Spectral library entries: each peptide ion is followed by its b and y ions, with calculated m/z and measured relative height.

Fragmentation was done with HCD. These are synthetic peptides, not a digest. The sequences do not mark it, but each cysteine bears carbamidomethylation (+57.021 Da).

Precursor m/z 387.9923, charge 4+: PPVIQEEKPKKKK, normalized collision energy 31
- (147.113 350) y_1
- (195.113 90) b_2
- (252.853 80) y_6^3
- (275.208 240) y_2
- (294.181 999) b_3
- (314.729 80) y_5^2
- (378.776 569) y_6^2
- (403.303 150) y_3
- (407.265 789) b_4
- (443.298 140) y_7^2
- (484.636 250) y_12^3
- (507.819 370) y_8^2
- (531.398 110) y_4
- (535.324 140) b_5
- (571.848 100) y_9^2
- (628.450 210) y_5
- (664.366 150) b_6
- (677.924 90) y_11^2
- (756.545 150) y_6

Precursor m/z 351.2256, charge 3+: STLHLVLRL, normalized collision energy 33
- (189.087 50) b_2
- (288.203 180) y_2
- (375.753 559) y_6^2
- (401.287 260) y_3
- (432.295 30) y_7^2
- (439.230 30) b_4
- (482.819 10) y_8^2
- (500.355 959) y_4
- (613.440 999) y_5
- (750.498 230) y_6

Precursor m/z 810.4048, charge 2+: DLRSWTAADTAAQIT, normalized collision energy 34
- (120.066 170) y_1
- (229.118 50) b_2
- (233.150 240) y_2
- (361.208 50) y_3
- (385.219 130) b_3
- (415.711 120) b_7^2
- (451.230 250) b_8^2
- (472.251 70) b_4
- (508.743 160) b_9^2
- (559.267 609) b_10^2
- (594.786 70) b_11^2
- (658.331 150) b_5
- (750.876 50) b_14^2
- (759.378 280) b_6
- (830.416 569) b_7
- (901.453 500) b_8
- (1016.480 999) b_9
- (1117.527 280) b_10
- (1188.564 330) b_11
- (1259.601 519) b_12
- (1387.660 480) b_13

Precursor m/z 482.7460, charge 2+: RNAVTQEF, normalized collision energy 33
- (166.086 999) y_1
- (221.132 30) b_4^2
- (271.656 40) b_5^2
- (295.129 40) y_2
- (342.188 290) b_3
- (441.257 689) b_4
- (542.305 420) b_5
- (670.363 799) b_6
- (799.406 569) b_7

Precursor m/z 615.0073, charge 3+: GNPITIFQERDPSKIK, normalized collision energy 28
- (147.113 88) y_1
- (172.072 132) b_2
- (260.197 55) y_2
- (269.124 55) b_3
- (382.208 22) b_4
- (550.807 55) y_9^2
- (572.377 165) y_5
- (624.341 198) y_10^2
- (680.883 208) y_11^2
- (731.407 999) y_12^2
- (787.949 198) y_13^2
- (836.475 483) y_14^2
- (972.547 11) y_8

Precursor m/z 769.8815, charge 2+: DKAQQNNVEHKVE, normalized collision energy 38
- (148.060 114) y_1
- (244.129 851) b_2
- (247.129 238) y_2
- (315.166 704) b_3
- (375.224 988) y_3
- (443.225 238) b_4
- (512.283 840) y_4
- (582.773 227) b_10^2
- (641.325 148) y_5
- (646.821 999) b_11^2
- (696.355 500) b_12^2
- (712.368 136) y_12^2
- (898.438 114) b_8
- (968.480 272) y_8
- (1027.480 352) b_9
- (1096.538 159) y_9
- (1164.539 329) b_10
- (1295.634 307) y_11